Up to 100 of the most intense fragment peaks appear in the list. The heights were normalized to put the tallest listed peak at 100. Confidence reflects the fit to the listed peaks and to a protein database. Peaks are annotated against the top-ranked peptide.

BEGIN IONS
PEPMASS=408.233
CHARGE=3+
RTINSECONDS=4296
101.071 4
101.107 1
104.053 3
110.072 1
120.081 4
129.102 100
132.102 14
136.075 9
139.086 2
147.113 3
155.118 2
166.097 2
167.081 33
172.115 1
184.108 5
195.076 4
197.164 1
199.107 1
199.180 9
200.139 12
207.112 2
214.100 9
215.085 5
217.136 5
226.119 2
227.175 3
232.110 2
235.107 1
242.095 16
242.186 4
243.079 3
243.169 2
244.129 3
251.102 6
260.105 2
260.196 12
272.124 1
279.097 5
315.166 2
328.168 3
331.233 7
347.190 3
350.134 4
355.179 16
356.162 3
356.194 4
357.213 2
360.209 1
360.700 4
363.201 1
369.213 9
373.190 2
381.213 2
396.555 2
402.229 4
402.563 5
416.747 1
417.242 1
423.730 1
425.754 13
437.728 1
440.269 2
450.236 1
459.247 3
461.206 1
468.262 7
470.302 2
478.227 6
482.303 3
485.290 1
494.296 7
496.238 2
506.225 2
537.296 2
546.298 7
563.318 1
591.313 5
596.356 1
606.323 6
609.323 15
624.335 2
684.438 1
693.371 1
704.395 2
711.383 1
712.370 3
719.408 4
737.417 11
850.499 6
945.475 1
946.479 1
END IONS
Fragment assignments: 101.071 -> a1 | 101.107 -> imm(K) | 104.053 -> imm(M) | 132.102 -> y1 | 136.075 -> imm(Y) | 199.180 -> internal IL-CO | 200.139 -> internal AK | 207.112 -> internal YA-CO | 227.175 -> internal IL | 232.110 -> a2 | 235.107 -> internal YA | 242.095 -> b2-H2O | 242.186 -> y2-H2O | 243.079 -> b2-NH3 | 243.169 -> y2-NH3 | 244.129 -> internal KD | 251.102 -> internal DY-CO | 260.105 -> b2 | 260.196 -> y2 | 279.097 -> internal DY | 331.233 -> y3 | 350.134 -> internal DYA | 355.179 -> b3-H2O | 356.162 -> b3-NH3 | 356.194 -> b6-H2O²⁺ | 357.213 -> internal LKD | 360.209 -> y6-H2O²⁺ | 360.700 -> y6-NH3²⁺ | 363.201 -> internal YAK | 369.213 -> y6²⁺ | 373.190 -> b3 | 402.229 -> parent-H2O³⁺ | 402.563 -> parent-H2O³⁺ isotope | 416.747 -> y7-H2O²⁺ | 417.242 -> y7-NH3²⁺ | 425.754 -> y7²⁺ | 437.728 -> b7-H2O²⁺ | 468.262 -> b4-H2O | 478.227 -> internal KDYA | 494.296 -> y4 | 537.296 -> b9-H2O²⁺ | 546.298 -> b9²⁺ | 591.313 -> y5-H2O | 596.356 -> b5-H2O | 609.323 -> y5 | 711.383 -> b6-H2O | 712.370 -> b6-NH3 | 719.408 -> y6-H2O | 737.417 -> y6 | 850.499 -> y7 | 945.475 -> b8-H2O | 946.479 -> b8-H2O isotope
Putative IDs:
  QMILKDYAKL (confidence 0.99)
Share of listed intensity explained: 55%
Bond coverage: 8 of 9
From protein: Peroxisomal multifunctional enzyme type 2 (HSD17B4, P51659)
Location: 727-736
Residues whose order the peaks leave open: Q1-M2

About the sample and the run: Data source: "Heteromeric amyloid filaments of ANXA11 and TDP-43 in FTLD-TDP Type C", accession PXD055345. The sample originates from Homo sapiens. Digestion: chymotrypsin. The instrument was Q Exactive Plus, and the fragmentation method was HCD.